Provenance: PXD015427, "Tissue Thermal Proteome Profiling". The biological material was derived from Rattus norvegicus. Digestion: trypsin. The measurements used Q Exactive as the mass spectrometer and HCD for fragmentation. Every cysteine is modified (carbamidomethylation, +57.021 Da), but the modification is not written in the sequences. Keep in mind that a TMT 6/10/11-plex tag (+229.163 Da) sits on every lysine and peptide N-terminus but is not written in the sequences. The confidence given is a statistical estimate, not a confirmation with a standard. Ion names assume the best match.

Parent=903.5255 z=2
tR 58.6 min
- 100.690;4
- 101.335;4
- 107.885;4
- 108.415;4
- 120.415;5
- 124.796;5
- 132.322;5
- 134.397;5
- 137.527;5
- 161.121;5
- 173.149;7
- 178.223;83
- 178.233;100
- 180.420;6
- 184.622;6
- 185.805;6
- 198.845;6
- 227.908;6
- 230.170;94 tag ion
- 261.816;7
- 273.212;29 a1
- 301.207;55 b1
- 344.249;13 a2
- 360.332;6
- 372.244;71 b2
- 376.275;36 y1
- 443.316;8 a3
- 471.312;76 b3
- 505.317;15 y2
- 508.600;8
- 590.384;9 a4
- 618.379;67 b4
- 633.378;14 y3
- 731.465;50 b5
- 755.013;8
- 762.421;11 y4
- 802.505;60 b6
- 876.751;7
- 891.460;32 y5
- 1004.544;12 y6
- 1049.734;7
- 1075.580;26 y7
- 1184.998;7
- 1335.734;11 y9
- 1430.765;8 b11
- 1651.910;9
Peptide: AAVFLALEEQEK [99%]
Modifications: only the fixed ones; Formula: C77[13C]8H138N16[15N]2O24; Theoretical neutral mass: 1805.0340 Da; Precursor error: +1.3 ppm; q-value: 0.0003; Measured neutral mass: 1805.036 Da; Order not shown by the fragments: none